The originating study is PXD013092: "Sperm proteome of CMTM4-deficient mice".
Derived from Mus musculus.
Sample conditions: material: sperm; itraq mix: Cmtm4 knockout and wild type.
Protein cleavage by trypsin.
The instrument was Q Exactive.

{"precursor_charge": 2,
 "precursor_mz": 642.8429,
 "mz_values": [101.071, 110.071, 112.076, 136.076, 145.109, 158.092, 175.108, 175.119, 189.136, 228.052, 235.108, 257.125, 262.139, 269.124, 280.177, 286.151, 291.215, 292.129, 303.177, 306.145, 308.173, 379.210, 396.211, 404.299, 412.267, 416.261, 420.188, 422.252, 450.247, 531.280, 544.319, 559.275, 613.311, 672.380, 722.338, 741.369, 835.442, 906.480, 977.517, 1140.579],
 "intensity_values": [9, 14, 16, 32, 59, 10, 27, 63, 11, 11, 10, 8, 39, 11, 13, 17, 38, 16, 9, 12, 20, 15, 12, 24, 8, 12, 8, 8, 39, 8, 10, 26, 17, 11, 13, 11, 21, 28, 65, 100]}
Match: (+144.10)-YAAYQQLQR (near certain)
Elemental formula: C55[13C]3H89N16[15N]O16; Precursor error: -2.5 ppm; Matched intensity: 59%; Backbone bonds with an ion: 8 of 8; Protein match: Sulfiredoxin-1 (Srxn1, Q9D975)
Interpreted peaks:
- 101.07: immonium Q
- 136.08: immonium Y
- 145.11: whole tag
- 158.09: y1-NH3
- 175.12: y1
- 235.11: int(AY)
- 257.13: int(QQ)
- 280.18: a1
- 286.15: y2-NH3
- 292.13: int(YQ)
- 303.18: y2
- 306.15: int(AAY)
- 308.17: b1
- 379.21: b2
- 416.26: y3
- 420.19: int(YQQ)
- 422.25: a3
- 450.25: b3
- 544.32: y4
- 613.31: b4
- 672.38: y5
- 741.37: b5
- 835.44: y6
- 906.48: y7
- 977.52: y8